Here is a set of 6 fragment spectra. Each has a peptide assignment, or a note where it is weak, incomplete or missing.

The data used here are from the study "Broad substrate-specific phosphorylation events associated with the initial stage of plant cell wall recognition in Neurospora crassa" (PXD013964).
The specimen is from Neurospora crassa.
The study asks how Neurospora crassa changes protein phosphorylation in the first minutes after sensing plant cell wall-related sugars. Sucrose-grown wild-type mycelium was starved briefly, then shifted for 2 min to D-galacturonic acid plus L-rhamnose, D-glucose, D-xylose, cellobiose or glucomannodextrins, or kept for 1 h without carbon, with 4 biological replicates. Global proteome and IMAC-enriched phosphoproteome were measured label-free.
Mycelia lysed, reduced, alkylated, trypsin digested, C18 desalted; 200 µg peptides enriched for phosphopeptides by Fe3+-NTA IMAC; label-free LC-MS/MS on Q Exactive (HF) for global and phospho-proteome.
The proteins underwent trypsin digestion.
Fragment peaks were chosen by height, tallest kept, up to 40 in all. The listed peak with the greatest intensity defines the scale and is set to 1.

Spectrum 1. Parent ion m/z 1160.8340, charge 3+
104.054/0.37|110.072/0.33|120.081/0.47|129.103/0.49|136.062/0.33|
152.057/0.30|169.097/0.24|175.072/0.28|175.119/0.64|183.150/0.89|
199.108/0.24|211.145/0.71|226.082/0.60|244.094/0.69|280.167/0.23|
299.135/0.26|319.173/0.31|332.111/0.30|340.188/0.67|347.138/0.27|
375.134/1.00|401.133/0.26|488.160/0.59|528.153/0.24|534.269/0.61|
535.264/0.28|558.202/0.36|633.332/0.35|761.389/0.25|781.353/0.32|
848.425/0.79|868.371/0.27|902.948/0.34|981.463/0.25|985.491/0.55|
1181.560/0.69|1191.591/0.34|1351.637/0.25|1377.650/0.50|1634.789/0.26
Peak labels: {"175.12": "y1", "319.17": "y3", "534.27": "y5", "633.33": "y6", "761.39": "y7", "848.43": "y8", "985.49": "y9", "1377.65": "y13", "1634.79": "y16", "902.95": "y18^2", "1181.56": "y23^2", "175.07": "b2", "244.09": "b3-18", "375.13": "b4-18", "183.15": "int. PL-28", "199.11": "int. PT", "211.15": "int. PL", "340.19": "int. PLE", "558.20": "int. PTDED", "104.05": "imm M", "110.07": "imm H", "120.08": "imm F"}
Ranked matches:
1. SSSMMSS[Phospho]PLEPTDEDGLGSLGTSFHSQVSQGSR via the M+2 peak, 0.60
2. SSS[Phospho]MMSSPLEPTDEDGLGSLGTSFHSQVSQGSR via the M+2 peak, 0.10
3. SSSMMS[Phospho]SPLEPTDEDGLGSLGTSFHSQVSQGSR via the M+2 peak, 0.10
4. another sequence or form, 0.20
Localization is not certain.

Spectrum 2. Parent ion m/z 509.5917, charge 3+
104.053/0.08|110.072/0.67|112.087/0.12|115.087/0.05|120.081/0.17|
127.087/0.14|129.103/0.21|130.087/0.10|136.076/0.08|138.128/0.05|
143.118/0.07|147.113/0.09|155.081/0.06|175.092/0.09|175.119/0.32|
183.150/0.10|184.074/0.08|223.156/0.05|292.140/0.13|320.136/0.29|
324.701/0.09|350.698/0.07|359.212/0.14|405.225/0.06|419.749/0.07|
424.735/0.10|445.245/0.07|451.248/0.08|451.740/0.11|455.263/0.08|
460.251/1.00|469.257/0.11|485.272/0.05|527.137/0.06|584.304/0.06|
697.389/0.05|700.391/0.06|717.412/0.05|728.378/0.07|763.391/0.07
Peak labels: {"175.12": "y1", "700.39": "b7", "350.70": "b7^2", "112.09": "imm R-17"}
Ranked matches:
1. RRSTAAGGSGVS[Phospho]ALR via the M+1 peak, 0.25
2. RRSTAAGGS[Phospho]GVSALR via the M+1 peak, 0.10
3. another sequence or form, 0.65
Localization is not certain.

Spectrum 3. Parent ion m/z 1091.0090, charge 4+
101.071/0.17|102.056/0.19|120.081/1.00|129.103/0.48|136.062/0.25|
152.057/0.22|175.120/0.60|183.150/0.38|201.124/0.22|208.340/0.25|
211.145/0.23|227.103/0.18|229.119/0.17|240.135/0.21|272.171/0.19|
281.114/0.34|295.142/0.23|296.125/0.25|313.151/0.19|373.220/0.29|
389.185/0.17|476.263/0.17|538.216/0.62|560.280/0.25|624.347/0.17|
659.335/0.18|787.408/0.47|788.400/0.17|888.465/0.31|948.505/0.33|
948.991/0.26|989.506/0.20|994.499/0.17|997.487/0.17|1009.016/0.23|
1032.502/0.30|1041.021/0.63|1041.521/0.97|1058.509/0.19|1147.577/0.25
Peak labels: {"175.12": "y1", "560.28": "y4", "787.41": "y7", "888.47": "y8", "989.51": "y9", "1147.58": "y11", "296.13": "b3-98", "295.14": "int. PSQ-18", "313.15": "int. PSQ", "389.19": "int. PYQ", "101.07": "imm Q", "102.06": "imm E", "120.08": "imm F"}
Ranked matches:
1. DT[Phospho]PLPYQLDQFVERPSQETSAGELEAETGTTTGAVQQER via the M+2 peak, 0.35
2. DTPLPY[Phospho]QLDQFVERPSQETSAGELEAETGTTTGAVQQER via the M+2 peak, 0.10
3. DTPLPYQLDQFVERPS[Phospho]QETSAGELEAETGTTTGAVQQER via the M+2 peak, 0.05
4. DTPLPYQLDQFVERPSQETS[Phospho]AGELEAETGTTTGAVQQER via the M+2 peak, 0.05
5. another sequence or form, 0.45
Localization is not certain.

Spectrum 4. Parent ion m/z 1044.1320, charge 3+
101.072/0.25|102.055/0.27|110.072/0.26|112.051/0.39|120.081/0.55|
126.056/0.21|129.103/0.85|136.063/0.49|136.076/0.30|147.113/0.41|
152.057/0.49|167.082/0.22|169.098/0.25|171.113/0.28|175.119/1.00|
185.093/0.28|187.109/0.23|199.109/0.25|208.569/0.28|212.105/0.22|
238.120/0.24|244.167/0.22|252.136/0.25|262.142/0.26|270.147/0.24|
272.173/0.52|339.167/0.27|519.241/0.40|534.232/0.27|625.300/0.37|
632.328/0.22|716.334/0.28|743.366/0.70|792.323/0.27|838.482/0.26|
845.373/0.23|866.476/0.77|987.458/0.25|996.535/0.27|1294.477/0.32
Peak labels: {"147.11": "y1", "262.14": "y2", "519.24": "y5", "632.33": "y6", "866.48": "b8", "129.10": "y1-18", "743.37": "y7-18", "838.48": "a8", "101.07": "imm Q", "102.06": "imm E"}
Ranked matches:
1. SSERPLPVPSATESSMMS[Phospho]PTQSELGAEDK via the M+2 peak, 0.20
2. SSERPLPVPS[Phospho]ATESSMMSPTQSELGAEDK via the M+2 peak, 0.15
3. SSERPLPVPSAT[Phospho]ESSMMSPTQSELGAEDK via the M+2 peak, 0.05
4. SSERPLPVPSATESSMMSPTQS[Phospho]ELGAEDK via the M+2 peak, 0.05
5. another sequence or form, 0.55
Localization is not certain.

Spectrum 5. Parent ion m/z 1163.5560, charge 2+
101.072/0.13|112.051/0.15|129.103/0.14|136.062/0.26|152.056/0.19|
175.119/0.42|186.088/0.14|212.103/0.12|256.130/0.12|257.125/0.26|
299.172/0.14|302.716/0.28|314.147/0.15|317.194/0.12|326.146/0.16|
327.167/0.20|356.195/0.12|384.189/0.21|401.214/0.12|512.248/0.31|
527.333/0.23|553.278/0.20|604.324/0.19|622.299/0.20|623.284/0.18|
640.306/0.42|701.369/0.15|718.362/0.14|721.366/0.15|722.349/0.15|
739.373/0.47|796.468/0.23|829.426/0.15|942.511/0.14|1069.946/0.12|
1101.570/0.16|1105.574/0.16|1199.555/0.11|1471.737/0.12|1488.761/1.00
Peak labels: {"175.12": "y1", "317.19": "y3", "701.37": "y6", "829.43": "y7", "942.51": "y8", "1105.57": "y9", "1488.76": "y13", "1471.74": "y13-17", "256.13": "b3-98", "327.17": "b4-98", "384.19": "b5-98", "512.25": "b6-98", "640.31": "b7-98", "739.37": "b8-98", "186.09": "int. GQ", "257.13": "int. QQ", "314.15": "int. GQQ", "356.20": "int. QQV", "101.07": "imm Q"}
Ranked matches:
1. S[Phospho]VSAGQQVPSAQYLQQQQAAR via the M+1 peak, 0.80
2. SVS[Phospho]AGQQVPSAQYLQQQQAAR via the M+1 peak, 0.20
Localization is not certain.

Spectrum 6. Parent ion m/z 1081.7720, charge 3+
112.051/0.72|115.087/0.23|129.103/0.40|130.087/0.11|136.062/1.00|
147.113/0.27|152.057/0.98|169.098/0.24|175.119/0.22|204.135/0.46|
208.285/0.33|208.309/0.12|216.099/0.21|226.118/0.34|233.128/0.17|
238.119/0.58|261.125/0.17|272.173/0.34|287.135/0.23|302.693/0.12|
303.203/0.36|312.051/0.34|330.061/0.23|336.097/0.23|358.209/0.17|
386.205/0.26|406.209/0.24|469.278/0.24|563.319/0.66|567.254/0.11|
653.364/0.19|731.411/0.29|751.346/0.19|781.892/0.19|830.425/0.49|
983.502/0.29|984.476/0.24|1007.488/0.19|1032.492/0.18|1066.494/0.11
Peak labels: {"147.11": "y1", "204.14": "y2", "303.20": "y3", "563.32": "y5", "731.41": "y7", "1066.49": "y10", "216.10": "b3", "287.14": "b4", "386.21": "b5", "129.10": "y1-18", "130.09": "y1-17", "358.21": "a5", "336.10": "int. S[Phospho]PA"}
Ranked matches:
1. ASGAVVGSGTNS[Phospho]PAPAS[Phospho]PAAAES[Phospho]PAS[Phospho]PAPYVGK, 0.50
2. ASGAVVGS[Phospho]GTNS[Phospho]PAPASPAAAES[Phospho]PAS[Phospho]PAPYVGK, 0.10
3. ASGAVVGS[Phospho]GTNSPAPAS[Phospho]PAAAES[Phospho]PAS[Phospho]PAPYVGK, 0.10
4. ASGAVVGSGT[Phospho]NS[Phospho]PAPASPAAAES[Phospho]PAS[Phospho]PAPYVGK, 0.05
5. another sequence or form, 0.25
Localization is not certain.